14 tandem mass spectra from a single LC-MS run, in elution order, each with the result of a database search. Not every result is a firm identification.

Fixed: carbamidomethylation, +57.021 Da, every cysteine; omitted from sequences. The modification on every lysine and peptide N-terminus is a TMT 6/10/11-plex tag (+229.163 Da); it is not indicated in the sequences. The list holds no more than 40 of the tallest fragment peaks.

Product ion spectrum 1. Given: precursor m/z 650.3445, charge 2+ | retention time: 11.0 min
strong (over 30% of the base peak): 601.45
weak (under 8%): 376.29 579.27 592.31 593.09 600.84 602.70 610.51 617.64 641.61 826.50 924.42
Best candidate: RGQS(ph)ADK
Estimated probability: 60%
Runners-up: none close
Measured neutral mass: 1298.674 Da
Explained peaks: parent-H3PO4++ 601.45, y1 376.29, parent-H2O++ 641.61, b6 924.42, b6-H3PO4 826.50

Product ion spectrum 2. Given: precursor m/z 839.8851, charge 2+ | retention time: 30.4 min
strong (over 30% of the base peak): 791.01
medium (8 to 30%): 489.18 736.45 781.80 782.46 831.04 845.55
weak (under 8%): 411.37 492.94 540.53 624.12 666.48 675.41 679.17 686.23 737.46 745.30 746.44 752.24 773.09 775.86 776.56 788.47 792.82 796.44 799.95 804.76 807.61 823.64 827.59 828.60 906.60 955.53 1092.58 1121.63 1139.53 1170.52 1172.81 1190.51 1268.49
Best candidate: SGDGEST(ph)PVEHVR
Estimated probability: 80%
Runners-up: SGDGES(ph)TPVEHVR (10%)
The peaks do not settle the modification site.
Source protein: Cytoplasmic FMR1-interacting protein 1 (Cyfip1, Q7TMB8) | Measured neutral mass: 1677.756 Da
Explained peaks, taking the likeliest candidate: parent-H3PO4++ 791.01, y6 736.45, b3 489.18, b7-H3PO4 845.55, parent-H2O++ 831.04, y10 1190.51, b5 675.41, y10-H3PO4 1092.58, y6 M+1 737.46, y3 411.37, b9-H2O 1121.63, b10 1268.49, b9 1139.53, y8-H3PO4 906.60, b10-H3PO4 1170.52

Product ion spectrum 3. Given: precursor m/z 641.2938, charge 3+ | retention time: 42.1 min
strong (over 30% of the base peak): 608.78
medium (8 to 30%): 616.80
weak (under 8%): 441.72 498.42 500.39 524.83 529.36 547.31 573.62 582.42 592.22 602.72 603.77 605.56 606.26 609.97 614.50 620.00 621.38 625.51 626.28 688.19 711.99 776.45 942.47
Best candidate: SDDTQPS(ph)PERPMPR
Estimated probability: 90%
Runners-up: none close
Mass error: -0.4 ppm | Source protein: RIMS-binding protein 2 (Rimbp2, A0A571BDA2) | Measured neutral mass: 1920.860 Da
Explained peaks: parent-H3PO4+++ 608.78, y9-H3PO4++ 524.83, b5 776.45, y7++ 441.72, b3 547.31, y4 500.39, b7-H3PO4 942.47

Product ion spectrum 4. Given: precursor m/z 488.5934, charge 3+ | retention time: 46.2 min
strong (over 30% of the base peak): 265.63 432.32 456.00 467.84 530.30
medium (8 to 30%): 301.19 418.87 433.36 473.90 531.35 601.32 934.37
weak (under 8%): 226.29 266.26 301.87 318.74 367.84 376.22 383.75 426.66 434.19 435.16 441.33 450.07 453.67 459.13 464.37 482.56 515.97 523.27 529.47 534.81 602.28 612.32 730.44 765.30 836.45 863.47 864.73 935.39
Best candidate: SHS(ph)LEAPGK
Estimated probability: 65%
Runners-up: S(ph)HSLEAPGK (35%)
The peaks do not settle the modification site.
Source protein: Disks large-associated protein 3 (Dlgap3, Q6PFD5) | Measured neutral mass: 1462.758 Da
Explained peaks, taking the likeliest candidate: b6++ 467.84, parent-H3PO4+++ 456.00, y3 530.30, y3++ 265.63, b5++ 432.32, y4++ 301.19, b6-H3PO4++ 418.87, y3 M+1 531.35, y4 601.32, b6 934.37, parent-H2O+++ 482.56, b5 863.47, b6 M+1 935.39, b4-H3PO4++ 318.74, y4 M+1 602.28, y1 376.22, b4++ 367.84, b6-H3PO4 836.45, y5 730.44, b3-H3PO4 523.27, b5-H3PO4 765.30

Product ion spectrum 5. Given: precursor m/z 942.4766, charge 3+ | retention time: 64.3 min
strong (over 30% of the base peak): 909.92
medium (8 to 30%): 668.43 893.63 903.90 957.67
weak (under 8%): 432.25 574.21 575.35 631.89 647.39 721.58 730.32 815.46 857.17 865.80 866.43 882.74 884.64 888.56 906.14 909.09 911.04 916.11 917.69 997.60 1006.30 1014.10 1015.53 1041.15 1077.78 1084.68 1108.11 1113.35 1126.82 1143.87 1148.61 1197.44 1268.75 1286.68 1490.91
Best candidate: SDAAPAAS(ph)DSKPSSAEPAPSSK
Estimated probability: 65%
Runners-up: SDAAPAASDSKPSS(ph)AEPAPSSK (15%); SDAAPAASDS(ph)KPSSAEPAPSSK (15%)
The peaks do not settle the modification site.
Source protein: Brain acid soluble protein 1 (Basp1, Q91XV3) | Measured neutral mass: 2824.408 Da
Explained peaks, taking the likeliest candidate: parent-H3PO4+++ 909.92, y6 815.46, b14++ 906.14, y8 1015.53, b4 574.21, y20-H3PO4++ 1148.61, b11-H3PO4++ 721.58, y4 647.39, y11 1286.68, b18-H3PO4++ 1041.15, y18++ 1126.82, b2 432.25

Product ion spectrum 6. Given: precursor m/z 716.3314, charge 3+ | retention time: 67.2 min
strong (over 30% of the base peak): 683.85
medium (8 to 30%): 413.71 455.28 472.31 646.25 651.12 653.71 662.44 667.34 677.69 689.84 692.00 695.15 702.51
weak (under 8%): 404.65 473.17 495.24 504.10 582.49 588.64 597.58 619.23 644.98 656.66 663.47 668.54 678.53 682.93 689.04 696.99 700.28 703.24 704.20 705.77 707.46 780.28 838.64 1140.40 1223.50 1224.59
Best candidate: EM(ox)GT(ph)PLADT(ph)PTRPVTR
Estimated probability: 85%
Runners-up: EM(ox)GT(ph)PLADTPT(ph)RPVTR (5%)
The peaks do not settle the modification site.
Mass error: -0.5 ppm | Source protein: Dihydropyrimidinase-related protein 5 (Dpysl5, Q9EQF6) | Measured neutral mass: 2145.972 Da
Explained peaks, taking the likeliest candidate: parent-H3PO4+++ 683.85, y12++ 702.51, b4-H3PO4 646.25, y7++ 413.71, y11++ or y12-H3PO4++ 653.71, y4 472.31, y4-NH3 or y8-H3PO4++ 455.28, b8 1140.40, y10++ 597.58, y4 M+1 473.17, b9-H3PO4 1223.50, b9-H3PO4 M+1 1224.59

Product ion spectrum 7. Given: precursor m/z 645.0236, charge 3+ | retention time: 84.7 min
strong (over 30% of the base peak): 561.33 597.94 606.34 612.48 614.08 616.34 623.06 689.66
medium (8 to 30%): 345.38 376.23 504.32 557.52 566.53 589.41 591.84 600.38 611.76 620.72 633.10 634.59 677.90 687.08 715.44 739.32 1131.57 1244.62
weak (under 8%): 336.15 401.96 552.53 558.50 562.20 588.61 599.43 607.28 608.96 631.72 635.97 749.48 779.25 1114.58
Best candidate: VQTT(ph)PPPTIQGQK
Estimated probability: 90%
Runners-up: VQT(ph)TPPPTIQGQK (10%)
The peaks do not settle the modification site.
Mass error: +0.1 ppm | Source protein: AP2-associated protein kinase 1 (Aak1, Q3UHJ0) | Measured neutral mass: 1932.049 Da
Explained peaks, taking the likeliest candidate: b9-H2O++ 614.08, y9++ 597.94, y3 561.33, parent-H3PO4+++ 612.48, b9++ 623.06, y4++ 345.38, b10++ 687.08, b11++ 715.44, y1 376.23, y2 504.32, b10-H2O++ 677.90, b8-H2O++ 557.52, b9 1244.62, b4 739.32, b8++ 566.53, b8 1131.57, y3 M+1 562.20, b12++ 779.25, y5++ 401.96, b8-NH3 1114.58

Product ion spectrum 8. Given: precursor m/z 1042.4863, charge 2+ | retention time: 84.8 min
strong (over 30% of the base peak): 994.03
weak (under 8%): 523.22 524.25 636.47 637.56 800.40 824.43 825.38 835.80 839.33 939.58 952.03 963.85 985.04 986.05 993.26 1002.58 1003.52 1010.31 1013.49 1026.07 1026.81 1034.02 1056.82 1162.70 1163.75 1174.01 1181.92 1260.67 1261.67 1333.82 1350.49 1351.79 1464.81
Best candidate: SHS(ph)LPNSLDYAQASER
Estimated probability: 50%
Runners-up: S(ph)HSLPNSLDYAQASER (35%)
The peaks do not settle the modification site.
Source protein: Regulator of microtubule dynamics protein 3 (Rmdn3, Q3UJU9) | Measured neutral mass: 2082.958 Da
Explained peaks, taking the likeliest candidate: y7 824.43, b4-H3PO4 636.47, y7 M+1 825.38, b3-H3PO4 523.22, y12 1350.49, b9-H3PO4 1162.70, b4-H3PO4 M+1 637.56

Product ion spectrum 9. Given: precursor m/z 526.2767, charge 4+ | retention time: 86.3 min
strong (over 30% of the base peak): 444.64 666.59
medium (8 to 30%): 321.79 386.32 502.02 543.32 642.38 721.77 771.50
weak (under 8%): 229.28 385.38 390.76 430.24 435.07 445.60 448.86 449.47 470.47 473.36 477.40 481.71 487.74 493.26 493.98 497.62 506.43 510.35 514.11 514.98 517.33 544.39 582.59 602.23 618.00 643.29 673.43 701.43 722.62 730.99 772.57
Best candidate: EALVEPASES(ph)PRPALAR
Estimated probability: 75%
Runners-up: EALVEPAS(ph)ESPRPALAR (10%)
The peaks do not settle the modification site.
Source protein: Na(+)/H(+) exchange regulatory cofactor NHE-RF1 (Nherf1, P70441) | Measured neutral mass: 2101.078 Da
Explained peaks, taking the likeliest candidate: y12++ 666.59, y12+++ 444.64, b5 or y14-H2O++ 771.50, b3 543.32, b5++ 386.32, b4 642.38, b4++ 321.79, parent-H3PO4++++ 502.02, y13-H2O++ 721.77, b4 M+1 643.29, y13++ 730.99, y7++ 390.76, b3 M+1 544.39, b11-H2O++ 701.43, y5-NH3 510.35

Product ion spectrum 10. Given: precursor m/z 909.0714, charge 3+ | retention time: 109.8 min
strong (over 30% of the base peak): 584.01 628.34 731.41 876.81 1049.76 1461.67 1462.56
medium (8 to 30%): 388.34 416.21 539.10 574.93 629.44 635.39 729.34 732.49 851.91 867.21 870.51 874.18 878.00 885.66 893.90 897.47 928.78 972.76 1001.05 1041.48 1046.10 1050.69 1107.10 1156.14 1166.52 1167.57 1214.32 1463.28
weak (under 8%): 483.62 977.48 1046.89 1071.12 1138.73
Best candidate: GEPDPERSS(ph)PPMLSADDAEYPR
Estimated probability: 75%
Runners-up: GEPDPERS(ph)SPPMLSADDAEYPR (10%)
The peaks do not settle the modification site.
Source protein: SRC kinase signaling inhibitor 1 (Srcin1, Q9QWI6) | Measured neutral mass: 2724.192 Da
Explained peaks, taking the likeliest candidate: b4 628.34, parent-H3PO4+++ 876.81, b9-H3PO4++ 584.01, y18++ 1049.76, y13++ 731.41, y13 1461.67, y17++ 1001.05, b2 416.21, b9-H3PO4 1166.52, y5 635.39, b4 M+1 629.44, b9-H3PO4 M+1 1167.57, a2 388.34, b13++ 851.91, y19++ 1107.10, b17++ 1046.10

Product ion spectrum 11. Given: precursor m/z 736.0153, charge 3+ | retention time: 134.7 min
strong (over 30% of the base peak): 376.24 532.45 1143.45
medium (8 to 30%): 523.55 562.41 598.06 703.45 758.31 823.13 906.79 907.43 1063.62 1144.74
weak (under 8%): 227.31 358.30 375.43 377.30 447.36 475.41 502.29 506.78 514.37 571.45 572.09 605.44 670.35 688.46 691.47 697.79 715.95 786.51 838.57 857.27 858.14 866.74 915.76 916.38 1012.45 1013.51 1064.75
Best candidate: GACST(ph)PEMPQFESVK
Estimated probability: 85%
Runners-up: GACS(ph)TPEMPQFESVK (10%)
The peaks do not settle the modification site.
Mass error: -0.6 ppm | Source protein: Band 4.1-like protein 1 (Epb41l1, Q9Z2H5) | Measured neutral mass: 2205.024 Da
Explained peaks, taking the likeliest candidate: y7++ 532.45, b8 1143.45, y1 376.24, b14-H2O++ 906.79, b8-H3PO4++ or y7-H2O++ 523.55, parent-H3PO4+++ 703.45, y8++ 598.06, y3 562.41, y7 1063.62, b12++ 823.13, b11++ or a5 758.31, y4 691.47, b7 1012.45, y5 838.57, b7++ 506.78, b5-H3PO4 688.46, y2 475.41, y1 M+1 377.30, y7 M+1 1064.75, b7 M+1 1013.51, b4 605.44

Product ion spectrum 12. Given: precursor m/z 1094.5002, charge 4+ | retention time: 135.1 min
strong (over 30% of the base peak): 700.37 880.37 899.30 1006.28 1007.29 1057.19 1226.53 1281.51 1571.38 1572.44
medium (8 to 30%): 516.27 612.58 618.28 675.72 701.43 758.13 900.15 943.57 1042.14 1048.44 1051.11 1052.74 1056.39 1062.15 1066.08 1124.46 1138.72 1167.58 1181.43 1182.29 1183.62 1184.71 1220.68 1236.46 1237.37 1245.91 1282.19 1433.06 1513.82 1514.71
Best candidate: ASQPSPPAQEAGYSTLAQSYTPDHPSELPEEPSS(ph)PQER
Estimated probability: 75%
Runners-up: ASQPSPPAQEAGYSTLAQSYTPDHPSELPEEPS(ph)SPQER (15%)
The peaks do not settle the modification site.
Source protein: Microtubule-associated protein 2 (Map2, P20357) | Measured neutral mass: 4373.972 Da
Explained peaks, taking the likeliest candidate: y22++ 1281.51, b5 700.37, y17++ 1006.28, y7 880.37, y20++ 1181.43, b3 516.27, y18++ 1056.39, b17++ 943.57, b19++ 1051.11, b27++ 1514.71, y10++ 618.28, y21++ 1245.91, b19-H2O++ 1042.14, b5 M+1 701.43, b13 1513.82

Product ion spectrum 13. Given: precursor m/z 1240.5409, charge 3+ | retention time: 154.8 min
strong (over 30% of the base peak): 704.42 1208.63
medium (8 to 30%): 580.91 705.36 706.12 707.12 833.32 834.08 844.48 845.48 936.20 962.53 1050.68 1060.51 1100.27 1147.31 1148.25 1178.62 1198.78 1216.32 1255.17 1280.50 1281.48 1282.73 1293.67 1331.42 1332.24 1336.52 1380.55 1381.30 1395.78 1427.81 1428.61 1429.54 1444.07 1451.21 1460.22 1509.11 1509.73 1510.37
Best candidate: EGTQQASEGYFS(ph)QSQEEEFAQSEEPCAK
Estimated probability: 30%
Runners-up: EGTQQASEGYFSQS(ph)QEEEFAQSEEPCAK (30%); EGTQQASEGYFSQSQEEEFAQS(ph)EEPCAK (25%)
The peaks do not settle the modification site.
Source protein: Drebrin (Dbn1, A0A0R4J1E3) | Measured neutral mass: 3718.601 Da
Explained peaks, taking the likeliest candidate: y4 704.42, b10 1280.50, b10 M+1 1281.48, b11 1427.81, y17++ 1147.31, b8 1060.51, b21++ 1336.52, y4 M+1 705.36, y6 962.53, b6 844.48, y10 1395.78, b23++ 1444.07, y5 833.32, b24++ 1509.11, b11 M+1 1428.61, b6 M+1 845.48

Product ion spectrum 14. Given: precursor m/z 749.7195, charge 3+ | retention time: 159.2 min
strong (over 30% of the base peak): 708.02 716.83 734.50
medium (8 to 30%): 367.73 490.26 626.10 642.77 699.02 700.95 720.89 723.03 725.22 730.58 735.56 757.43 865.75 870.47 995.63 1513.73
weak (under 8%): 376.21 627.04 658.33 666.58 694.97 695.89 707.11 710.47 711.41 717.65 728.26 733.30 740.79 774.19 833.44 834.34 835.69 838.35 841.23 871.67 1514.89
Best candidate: TES(ph)LPSAQQYVPFGGK
Estimated probability: 65%
Runners-up: T(ph)ESLPSAQQYVPFGGK (15%); TESLPS(ph)AQQYVPFGGK (5%)
The peaks do not settle the modification site.
Source protein: Rho guanine nucleotide exchange factor TIAM1 (Tiam1, Q60610) | Measured neutral mass: 2246.137 Da
Explained peaks, taking the likeliest candidate: y5 734.50, b10++ 708.02, parent-H3PO4+++ 716.83, y5++ 367.73, b10-H2O++ 699.02, b9++ 626.10, y5 M+1 735.56, b11 1513.73, y3 490.26, b7 995.63, b13-H2O++ 870.47, y1 376.21, b11 M+1 1514.89, y6 833.44

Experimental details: Biological source: Mus musculus. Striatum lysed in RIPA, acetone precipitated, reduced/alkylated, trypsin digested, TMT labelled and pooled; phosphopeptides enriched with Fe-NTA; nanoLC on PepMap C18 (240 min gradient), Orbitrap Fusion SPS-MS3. Recorded for this sample: material: striatum; treatment: L-DOPA; extract: phosphopeptide enrichment (Fe-NTA). Proteins were digested with trypsin. Setup: Orbitrap Fusion, CID. MS2 resolution: low (0.5 m/z tolerance).